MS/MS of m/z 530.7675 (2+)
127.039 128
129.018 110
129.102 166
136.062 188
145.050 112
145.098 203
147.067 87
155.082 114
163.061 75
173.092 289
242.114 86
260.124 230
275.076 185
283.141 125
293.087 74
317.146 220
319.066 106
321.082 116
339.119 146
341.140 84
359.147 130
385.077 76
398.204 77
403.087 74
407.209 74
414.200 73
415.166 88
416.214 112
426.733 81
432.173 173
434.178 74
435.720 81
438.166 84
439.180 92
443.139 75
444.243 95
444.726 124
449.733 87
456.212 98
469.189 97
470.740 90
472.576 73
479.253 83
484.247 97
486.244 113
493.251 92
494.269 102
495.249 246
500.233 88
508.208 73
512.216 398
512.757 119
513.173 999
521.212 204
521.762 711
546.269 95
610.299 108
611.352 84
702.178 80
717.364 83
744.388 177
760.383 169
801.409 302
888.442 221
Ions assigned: 260.124 (y3); 317.146 (y4); 432.173 (y5); 760.383 (y8); 888.442 (y9); 444.726 (y9 2+); 495.249 (y10 2+); 173.092 (b2); 744.388 (b7); 801.409 (b8); 449.733 (b9 2+); 493.251 (b10 2+); 242.114 (y3-H2O); 435.720 (y9-H2O 2+); 486.244 (y10-H2O 2+); 155.082 (b2-H2O); 283.141 (b3-H2O); 611.352 (b6-H2O); 484.247 (b10-H2O 2+); 145.098 (a2); 521.762 (precursor-H2O 2+); 444.243 (int. KTVD)
Leading candidate: ATQKTVDGPSG
Certainty: 0.99
Competing matches: none found
Molecular formula: C43H73N13O18 | Backbone bonds with an ion: 8 of 10 | Protein: Glyceraldehyde-3-phosphate dehydrogenase (GAPDH, P04406) | Neutral mass: 1059.520 Da | Stretches of unproven order: K4-V6

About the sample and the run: Organism: Homo sapiens. Recorded for this sample: strain: A375; material: melanoma cells; genotype: wild type; extract: MHC class I immunopeptides (mild acid elution); method: Orbitrap Astral, data dependent acquisition. A protease was not used on the sample before the peptides were measured. The fragmentation method was HCD.